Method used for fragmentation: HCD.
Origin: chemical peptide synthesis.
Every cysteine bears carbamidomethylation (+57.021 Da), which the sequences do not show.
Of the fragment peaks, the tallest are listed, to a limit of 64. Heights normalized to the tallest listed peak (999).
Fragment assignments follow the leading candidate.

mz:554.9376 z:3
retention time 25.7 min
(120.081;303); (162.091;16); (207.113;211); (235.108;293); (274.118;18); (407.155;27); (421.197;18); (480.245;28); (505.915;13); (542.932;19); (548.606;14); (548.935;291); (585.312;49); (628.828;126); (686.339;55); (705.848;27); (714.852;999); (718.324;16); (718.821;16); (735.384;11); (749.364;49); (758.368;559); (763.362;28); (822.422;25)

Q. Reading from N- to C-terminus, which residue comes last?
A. K, lysine.

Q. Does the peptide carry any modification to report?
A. No modifications to list.

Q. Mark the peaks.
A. 714.852 y14²⁺; 758.368 y15²⁺; 120.081 Imm-F; 235.108 b2; 548.935 prec-H2O³⁺; 207.113 a2; 628.828 y12²⁺; 686.339 y13²⁺; 585.312 y11²⁺; 749.364 y15-H2O²⁺; 480.245 y9²⁺; 705.848 y14-H2O²⁺; 407.155 b4; 822.422 y8; 421.197 b8²⁺; 274.118 b3-H2O; 505.915 y15³⁺; 735.384 y7

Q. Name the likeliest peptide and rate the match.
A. FSGDSPIHSSASTLEK
Posterior probability: 0.99